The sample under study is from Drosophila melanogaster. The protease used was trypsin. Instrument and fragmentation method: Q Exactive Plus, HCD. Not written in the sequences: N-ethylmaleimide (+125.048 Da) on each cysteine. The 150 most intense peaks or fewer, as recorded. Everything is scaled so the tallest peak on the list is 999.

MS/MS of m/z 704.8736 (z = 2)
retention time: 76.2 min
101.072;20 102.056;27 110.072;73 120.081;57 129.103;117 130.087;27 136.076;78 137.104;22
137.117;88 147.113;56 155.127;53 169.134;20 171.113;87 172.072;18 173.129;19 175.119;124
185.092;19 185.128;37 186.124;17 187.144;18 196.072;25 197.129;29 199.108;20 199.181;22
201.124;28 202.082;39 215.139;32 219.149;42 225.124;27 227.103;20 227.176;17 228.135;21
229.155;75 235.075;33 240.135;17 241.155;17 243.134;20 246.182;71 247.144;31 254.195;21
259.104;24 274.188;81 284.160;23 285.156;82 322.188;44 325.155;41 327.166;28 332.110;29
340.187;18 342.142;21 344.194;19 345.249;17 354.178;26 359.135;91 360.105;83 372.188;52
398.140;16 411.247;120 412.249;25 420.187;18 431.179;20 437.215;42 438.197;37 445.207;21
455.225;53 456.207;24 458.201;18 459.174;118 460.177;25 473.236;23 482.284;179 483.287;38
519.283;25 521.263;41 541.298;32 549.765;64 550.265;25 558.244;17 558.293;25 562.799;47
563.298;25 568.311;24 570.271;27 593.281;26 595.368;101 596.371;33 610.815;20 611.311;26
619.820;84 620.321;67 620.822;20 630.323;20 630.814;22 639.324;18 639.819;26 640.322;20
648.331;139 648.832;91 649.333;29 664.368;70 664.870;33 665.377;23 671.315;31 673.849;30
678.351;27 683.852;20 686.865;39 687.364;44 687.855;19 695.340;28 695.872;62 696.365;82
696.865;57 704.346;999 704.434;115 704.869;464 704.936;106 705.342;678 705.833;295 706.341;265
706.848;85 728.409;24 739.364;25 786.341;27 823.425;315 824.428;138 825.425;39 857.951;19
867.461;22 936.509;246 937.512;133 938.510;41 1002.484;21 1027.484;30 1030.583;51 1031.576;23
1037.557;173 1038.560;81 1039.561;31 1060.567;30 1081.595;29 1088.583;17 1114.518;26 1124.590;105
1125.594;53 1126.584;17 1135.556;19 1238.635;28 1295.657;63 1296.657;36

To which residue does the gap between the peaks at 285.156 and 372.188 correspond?
Gap 87.032: serine (S), residue mass 87.032.

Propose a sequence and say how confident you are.
IGNSTLCIAHVR
How sure: confident, 99%

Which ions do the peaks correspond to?
175.119,y1 +R
274.188,y2 +V
411.247,y3 +H
482.284,y4 +A
595.368,y5 +I
823.425,y6 +C
936.509,y7 +L
1037.557,y8 +T
519.283,y8²⁺
1124.590,y9 +S
562.799,y9²⁺
1238.635,y10 +N
619.820,y10²⁺
1295.657,y11 +G
648.331,y11²⁺
171.113,b2 +IG
285.156,b3 +N
372.188,b4 +S
473.236,b5 +T
1135.556,b10
610.815,y10-H2O²⁺
611.311,y10-NH3²⁺
639.324,y11-H2O²⁺
639.819,y11-NH3²⁺
354.178,b4-H2O
455.225,b5-H2O
456.207,b5-NH3
568.311,b6-H2O
344.194,a4
695.872,parent-H2O²⁺
696.365,parent-NH3²⁺
704.869,parent²⁺
172.072,int(GN)
185.128,int(IA)
187.144,int(TL-CO)
197.129,int(TL-H2O)
202.082,int(NS)
215.139,int(TL)
259.104,int(GNS)
322.188,int(IAH)
110.072,imm H
412.249,y3+i
483.287,y4+i
563.298,y9²⁺+i
596.371,y5+i
620.321,y10²⁺+i
620.822,y10²⁺+2i
640.322,y11-NH3²⁺+i
648.832,y11²⁺+i
649.333,y11²⁺+2i
696.865,parent-NH3²⁺+i
824.428,y6+i
825.425,y6+2i
937.512,y7+i
938.510,y7+2i
1038.560,y8+i
1039.561,y8+2i
1125.594,y9+i
1296.657,y11+i

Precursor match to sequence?
The mass error is +2.4 ppm, as the calculated m/z is 704.8719.

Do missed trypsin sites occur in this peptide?
No, none.

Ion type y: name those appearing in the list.
y1, y2, y3, y4, y5, y6, y7, y8, y9, y10 and y11.

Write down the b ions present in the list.
b2, b3, b4, b5 and b10.